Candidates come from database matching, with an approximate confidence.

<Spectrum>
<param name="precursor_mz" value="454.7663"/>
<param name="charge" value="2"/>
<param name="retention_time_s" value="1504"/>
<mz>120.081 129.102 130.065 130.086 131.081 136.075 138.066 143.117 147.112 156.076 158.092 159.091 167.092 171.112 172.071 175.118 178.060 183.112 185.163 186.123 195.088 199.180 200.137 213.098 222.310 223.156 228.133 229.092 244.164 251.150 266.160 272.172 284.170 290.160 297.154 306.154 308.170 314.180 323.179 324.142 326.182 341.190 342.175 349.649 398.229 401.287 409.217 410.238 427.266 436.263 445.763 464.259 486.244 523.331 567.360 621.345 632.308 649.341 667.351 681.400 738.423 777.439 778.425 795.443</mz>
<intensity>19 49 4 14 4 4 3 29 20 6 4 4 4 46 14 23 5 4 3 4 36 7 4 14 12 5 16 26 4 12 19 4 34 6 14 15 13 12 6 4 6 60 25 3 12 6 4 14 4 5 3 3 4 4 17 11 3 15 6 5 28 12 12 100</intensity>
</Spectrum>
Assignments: y1 +K at 147.112, y2 +H at 284.170, y3 +G at 341.190, y5 +LI at 567.360, y6 +N at 681.400, y7 +G at 738.423, y8 +G at 795.443, y8^2 at 398.229, b2 +LG at 171.112, b3 +G at 228.133, b4 +N at 342.175, y1-H2O at 129.102, y1-NH3 at 130.086, y2-H2O at 266.160, y3-H2O at 323.179, y4-H2O at 436.263, y8-NH3 at 778.425, a2 at 143.117, a3 at 200.137, a4 at 314.180, prec-H2O^2 at 445.763, internal GH-CO at 167.092, internal GN at 172.071, internal GH at 195.088, internal GGN at 229.092, internal IGH at 308.170
Call: LGGNLIGHK - confident
PTMs: none
Formula: C40H69N13O11
Theoretical neutral mass: 907.5240 Da
Mass error: -6.5 ppm
Bonds covered: 7 of 8
Source protein: Zinc finger and BTB domain-containing protein 43 (Zbtb43, Q9DAI4)
Residues: 330-338
Protein's organism: Mus musculus
Order not fixed by the main ion series: none

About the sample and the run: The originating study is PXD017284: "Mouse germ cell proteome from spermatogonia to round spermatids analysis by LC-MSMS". The sample derives from Mus musculus. Sample conditions: material: male germ cells; fraction: fraction 5. The peptides result from digestion with trypsin. MS instrument: Q Exactive HF | fragmentation: HCD.